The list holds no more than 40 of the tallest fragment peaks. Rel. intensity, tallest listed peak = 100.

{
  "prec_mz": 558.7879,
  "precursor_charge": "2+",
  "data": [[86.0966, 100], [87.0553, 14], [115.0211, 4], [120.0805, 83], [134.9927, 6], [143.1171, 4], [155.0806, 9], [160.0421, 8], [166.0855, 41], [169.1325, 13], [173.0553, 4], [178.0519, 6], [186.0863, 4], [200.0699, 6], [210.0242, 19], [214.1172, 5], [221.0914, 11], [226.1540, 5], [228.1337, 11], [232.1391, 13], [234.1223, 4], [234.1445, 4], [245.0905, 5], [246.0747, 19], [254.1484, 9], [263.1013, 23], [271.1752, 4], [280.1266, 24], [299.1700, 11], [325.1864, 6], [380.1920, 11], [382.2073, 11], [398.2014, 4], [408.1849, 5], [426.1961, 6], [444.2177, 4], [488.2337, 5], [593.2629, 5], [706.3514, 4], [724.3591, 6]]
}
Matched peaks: 166.0855: y1 | 280.1266: y2 | 173.0553: b2 | 426.1961: b5 | 724.3591: b8 | 263.1013: y2-NH3 | 408.1849: b5-H2O | 593.2629: b7-H2O | 706.3514: b8-H2O | 398.2014: a5 | 155.0806: internal GP | 186.0863: internal QG | 228.1337: internal VQ | 254.1484: internal GPV | 299.1700: internal QGI | 325.1864: internal PVQ | 382.2073: internal GPVQ | 86.0966: immonium L/I | 87.0553: immonium N | 120.0805: immonium F
Peptide call: GDGPVQGIINF
Certainty: high
Could also be: nothing close
Modified residues: none
Elemental formula: C50H77N13O16
Precursor mass error: +0.1 ppm
Matched intensity: 71%
Bonds covered: 5 of 10
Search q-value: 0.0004
Protein: Superoxide dismutase [Cu-Zn] (SOD1, P00441)
Residues: 11-21
Neutral mass: 1115.561 Da
Termini: one end was not made by the enzyme

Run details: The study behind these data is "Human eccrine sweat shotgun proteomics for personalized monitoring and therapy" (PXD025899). The biological source of the sample is Homo sapiens. Recorded for this sample: material: eccrine sweat; clinical group: healthy. The enzyme used for digestion was trypsin. MS/MS acquired on Q Exactive Plus. Processing: isotope clusters collapsed and converted to charge 1; other peaks left as measured.